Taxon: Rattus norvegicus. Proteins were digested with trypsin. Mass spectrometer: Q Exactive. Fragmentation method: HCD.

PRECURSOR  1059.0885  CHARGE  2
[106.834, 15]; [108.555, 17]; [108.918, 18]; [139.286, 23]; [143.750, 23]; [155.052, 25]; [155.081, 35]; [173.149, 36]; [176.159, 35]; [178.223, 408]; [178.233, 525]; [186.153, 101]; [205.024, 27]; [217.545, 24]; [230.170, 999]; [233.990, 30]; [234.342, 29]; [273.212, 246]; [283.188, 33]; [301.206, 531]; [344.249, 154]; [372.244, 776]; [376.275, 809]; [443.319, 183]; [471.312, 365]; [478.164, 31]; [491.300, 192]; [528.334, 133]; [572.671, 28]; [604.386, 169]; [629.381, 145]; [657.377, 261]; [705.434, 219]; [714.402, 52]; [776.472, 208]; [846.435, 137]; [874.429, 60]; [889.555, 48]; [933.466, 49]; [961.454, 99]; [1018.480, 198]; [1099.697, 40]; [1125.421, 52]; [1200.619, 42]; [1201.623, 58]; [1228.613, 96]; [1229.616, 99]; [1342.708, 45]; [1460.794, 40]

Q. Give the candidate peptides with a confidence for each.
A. [TMT6plex]-AAVGEGC[Carbamidomethyl]SGPLLATLDK[TMT6plex] (prob. 0.99)

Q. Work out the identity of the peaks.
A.
- 155.081: GP internal
- 230.170: intact tag
- 273.212: a1
- 301.206: b1
- 344.249: a2
- 372.244: b2
- 376.275: y1
- 443.319: a3
- 471.312: b3
- 491.300: y2
- 528.334: b4
- 604.386: y3
- 629.381: a5
- 657.377: b5
- 705.434: y4
- 714.402: b6
- 776.472: y5
- 846.435: a7
- 874.429: b7
- 889.555: y6
- 933.466: a8
- 961.454: b8
- 1018.480: b9
- 1099.697: y8
- 1200.619: a11
- 1201.623: a11 isotope
- 1228.613: b11
- 1229.616: b11 isotope
- 1460.794: y12

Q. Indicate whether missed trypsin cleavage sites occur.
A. No missed cleavages.